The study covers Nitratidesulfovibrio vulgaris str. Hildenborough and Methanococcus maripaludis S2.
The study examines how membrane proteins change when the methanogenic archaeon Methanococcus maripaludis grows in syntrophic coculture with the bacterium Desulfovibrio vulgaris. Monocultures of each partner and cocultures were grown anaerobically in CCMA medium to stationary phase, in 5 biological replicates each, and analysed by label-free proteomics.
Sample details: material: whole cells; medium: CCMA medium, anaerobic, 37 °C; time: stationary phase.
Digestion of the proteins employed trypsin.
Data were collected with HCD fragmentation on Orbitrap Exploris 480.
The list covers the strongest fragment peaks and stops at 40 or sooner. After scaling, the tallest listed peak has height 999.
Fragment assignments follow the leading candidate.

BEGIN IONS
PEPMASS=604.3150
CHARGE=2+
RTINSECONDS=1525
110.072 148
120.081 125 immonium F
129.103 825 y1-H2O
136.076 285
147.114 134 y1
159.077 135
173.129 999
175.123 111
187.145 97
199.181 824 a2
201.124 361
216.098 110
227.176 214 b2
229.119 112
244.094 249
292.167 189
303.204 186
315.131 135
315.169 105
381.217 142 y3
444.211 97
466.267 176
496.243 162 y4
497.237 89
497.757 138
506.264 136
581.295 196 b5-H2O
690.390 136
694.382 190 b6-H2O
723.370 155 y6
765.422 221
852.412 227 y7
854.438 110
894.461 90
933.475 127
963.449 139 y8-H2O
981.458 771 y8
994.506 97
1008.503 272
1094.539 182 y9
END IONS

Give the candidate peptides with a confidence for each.
IIEENLDFSK (confidence 0.99)

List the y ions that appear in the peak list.
y1, y3, y4, y6, y7, y8 and y9.